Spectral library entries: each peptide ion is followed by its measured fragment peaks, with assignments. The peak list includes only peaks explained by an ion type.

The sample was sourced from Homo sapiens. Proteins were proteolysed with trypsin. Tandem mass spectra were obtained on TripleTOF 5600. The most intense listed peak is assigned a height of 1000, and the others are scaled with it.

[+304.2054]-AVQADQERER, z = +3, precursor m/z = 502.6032
(101.071,158) imm. Q
(112.088,101) imm. R-NH3
(175.119,388) y1
(230.637,88) y3(2+)
(286.154,94) y2-H2O
(304.164,134) y2
(350.182,89) y5-H2O(2+)
(359.185,310) y5(2+)
(376.247,1000) b1
(447.319,89) a2
(475.315,389) b2
(572.272,135) y4-NH3
(603.373,149) b3
(700.332,148) y5-NH3
(789.448,155) b5
(815.367,118) y6-NH3
Probability: 99%

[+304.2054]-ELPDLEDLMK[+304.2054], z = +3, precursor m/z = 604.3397
(213.086,215) internal PD
(326.173,88) internal LPD
(358.162,75) internal DLE
(434.253,938) b1
(451.316,1000) y1
(519.339,137) a2
(547.341,778) b2
(582.357,558) y2
(759.422,591) b4
(810.464,62) y4
(872.499,224) b5
(1116.568,288) b7
Probability: 99%

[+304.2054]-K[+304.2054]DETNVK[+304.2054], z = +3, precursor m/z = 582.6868
(305.212,387) tag ion
(369.260,573) b1(2+)
(426.772,1000) b2(2+)
(451.318,892) y1
(491.291,168) b3(2+)
(550.380,201) y2
(598.836,441) b5(2+)
(648.374,186) b6(2+)
(664.429,168) y3
(737.498,201) b1
(894.523,312) y5
(1277.725,182) b6-H2O
Probability: 99%